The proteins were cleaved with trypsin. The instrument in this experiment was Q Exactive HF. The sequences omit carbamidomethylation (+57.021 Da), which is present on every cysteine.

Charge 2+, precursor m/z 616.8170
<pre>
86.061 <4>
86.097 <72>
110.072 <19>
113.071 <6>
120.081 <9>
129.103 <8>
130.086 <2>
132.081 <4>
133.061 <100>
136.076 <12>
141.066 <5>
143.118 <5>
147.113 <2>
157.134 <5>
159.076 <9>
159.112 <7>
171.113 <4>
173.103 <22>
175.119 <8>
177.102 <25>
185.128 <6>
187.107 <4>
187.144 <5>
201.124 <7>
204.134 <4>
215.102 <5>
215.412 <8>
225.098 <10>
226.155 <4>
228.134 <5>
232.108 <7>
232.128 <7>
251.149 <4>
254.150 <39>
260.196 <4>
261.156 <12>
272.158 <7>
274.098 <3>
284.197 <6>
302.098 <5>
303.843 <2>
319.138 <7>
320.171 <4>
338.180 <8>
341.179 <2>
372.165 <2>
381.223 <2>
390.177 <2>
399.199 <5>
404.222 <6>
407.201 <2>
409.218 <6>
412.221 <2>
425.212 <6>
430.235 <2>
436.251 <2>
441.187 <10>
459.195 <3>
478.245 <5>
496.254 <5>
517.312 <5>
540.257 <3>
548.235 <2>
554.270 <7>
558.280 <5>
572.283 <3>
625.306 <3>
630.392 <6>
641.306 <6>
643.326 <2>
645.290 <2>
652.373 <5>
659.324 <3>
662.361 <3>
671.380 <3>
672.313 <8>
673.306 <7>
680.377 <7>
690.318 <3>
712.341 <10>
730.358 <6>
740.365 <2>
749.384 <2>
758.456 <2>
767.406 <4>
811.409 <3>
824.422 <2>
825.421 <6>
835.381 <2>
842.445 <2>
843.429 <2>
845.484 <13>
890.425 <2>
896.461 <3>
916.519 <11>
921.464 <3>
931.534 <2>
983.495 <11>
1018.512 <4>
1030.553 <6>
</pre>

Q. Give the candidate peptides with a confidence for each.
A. GTLASIHSFSVN
Conf.: confident, 99%
Alternatives: none close

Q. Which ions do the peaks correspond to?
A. {"Imm-L/I": 86.097, "Imm-H": 110.072, "Imm-F": 120.081, "y(1)": 133.061, "b(2)-H2O": 141.066, "internal-LA-CO": 157.134, "b(2)": 159.076, "internal-SV-CO": 159.112, "internal-LA": 185.128, "internal-SV": 187.107, "internal-SI": 201.124, "y(2)-NH3": 215.102, "internal-HS": 225.098, "y(2)": 232.128, "internal-IH": 251.149, "b(3)-H2O": 254.150, "b(3)": 272.158, "internal-SIH-H2O": 320.171, "internal-SIH": 338.180, "internal-HSF": 372.165, "internal-ASIH": 409.218, "b(5)-H2O": 412.221, "internal-SIHS": 425.212, "b(5)": 430.235, "a(7)": 652.373, "b(7)-H2O": 662.361, "y(6)-H2O": 672.313, "y(6)-NH3": 673.306, "b(7)": 680.377, "y(6)": 690.318, "b(8)-H2O": 749.384, "b(8)": 767.406, "y(8)": 890.425, "b(9)-H2O": 896.461, "b(10)-H2O": 983.495}